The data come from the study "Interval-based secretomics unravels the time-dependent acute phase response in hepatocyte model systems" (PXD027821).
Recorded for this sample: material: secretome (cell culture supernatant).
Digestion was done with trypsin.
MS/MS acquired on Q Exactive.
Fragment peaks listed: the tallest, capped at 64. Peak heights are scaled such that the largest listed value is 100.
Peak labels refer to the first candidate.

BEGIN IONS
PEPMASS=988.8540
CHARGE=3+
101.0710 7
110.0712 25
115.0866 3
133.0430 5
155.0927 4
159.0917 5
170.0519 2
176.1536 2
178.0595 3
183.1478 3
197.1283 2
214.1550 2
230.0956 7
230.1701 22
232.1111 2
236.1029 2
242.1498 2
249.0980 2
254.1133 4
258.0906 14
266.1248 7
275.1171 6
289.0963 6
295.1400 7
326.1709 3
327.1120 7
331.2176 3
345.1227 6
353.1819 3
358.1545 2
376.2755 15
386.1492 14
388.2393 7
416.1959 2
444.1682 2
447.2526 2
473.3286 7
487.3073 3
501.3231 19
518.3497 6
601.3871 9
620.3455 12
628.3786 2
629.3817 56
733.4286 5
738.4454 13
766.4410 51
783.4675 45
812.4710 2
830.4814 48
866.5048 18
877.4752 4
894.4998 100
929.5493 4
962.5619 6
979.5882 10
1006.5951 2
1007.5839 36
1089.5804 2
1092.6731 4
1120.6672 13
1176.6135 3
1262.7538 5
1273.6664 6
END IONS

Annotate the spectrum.
b6 at 894.4998 | b4 at 629.3817 | b5 at 766.4410 | y5 at 830.4814 | b7 at 1007.5839 | immonium H at 110.0712 | tag ion at 230.1701 | b3 at 501.3231 | a6 at 866.5048 | y1 at 376.2755 | int PC(cam)Q at 386.1492 | int PC(cam) at 258.0906 | b8 at 1120.6672 | a5 at 738.4454 | y3 at 620.3455 | a7 at 979.5882 | a4 at 601.3871 | a3 at 473.3286 | int PSC(cam)-18 at 327.1120 | int QH at 266.1248 | immonium Q at 101.0710 | b2 at 388.2393 | int PC(cam)-28 at 230.0956 | int PSC(cam) at 345.1227 | y9 at 1273.6664 | int C(cam)Q at 289.0963 | immonium C(cam) at 133.0430 | immonium W at 159.0917 | y4 at 733.4286 | a8 at 1092.6731 | y6 at 929.5493 | b6-17 at 877.4752 | b1 at 331.2176 | y2-18 at 487.3073 | y8 at 1176.6135 | int PLD at 326.1709 | y7 at 1089.5804 | int WPC(cam) at 444.1682 | y5-18 at 812.4710 | int VP at 197.1283 | int LQ-28 at 214.1550 | int LQ at 242.1498

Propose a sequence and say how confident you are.
(tmt)-TGLQHQIIWPC(cam)QPSC(cam)VPLDEK(tmt)
Est. probability: 0.99
Other possibilities: nothing close

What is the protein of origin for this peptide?
Arylsulfatase B (ARSB, P15848), residues 107 to 127.